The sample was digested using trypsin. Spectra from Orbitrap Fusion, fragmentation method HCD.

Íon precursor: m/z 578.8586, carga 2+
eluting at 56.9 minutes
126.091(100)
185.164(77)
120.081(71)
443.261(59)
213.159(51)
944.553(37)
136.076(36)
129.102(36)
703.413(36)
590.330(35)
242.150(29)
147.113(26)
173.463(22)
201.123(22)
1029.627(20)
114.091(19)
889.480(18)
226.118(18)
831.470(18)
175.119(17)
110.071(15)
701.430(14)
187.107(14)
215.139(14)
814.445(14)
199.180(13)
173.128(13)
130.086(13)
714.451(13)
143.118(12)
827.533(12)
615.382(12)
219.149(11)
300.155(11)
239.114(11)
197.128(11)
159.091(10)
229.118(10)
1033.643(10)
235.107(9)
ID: IVLQLFPQAK, high
Modified residues: none
Elemental formula: C56H93N13O13
Calculated mass: 1155.7016 Da
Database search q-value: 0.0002
Residues whose order the peaks leave open: I1-V2, P7-A9
Peaks accounted for:
  120.08 imm F
  129.10 y1-H2O
  130.09 y1-NH3
  147.11 y1
  185.16 a2
  201.12 y2-NH3
  213.16 b2
  226.12 int PQ
  242.15 int LQ
  443.26 y4
  590.33 y5
  703.41 y6
  714.45 b6
  814.45 y7-NH3
  831.47 y7
  944.55 y8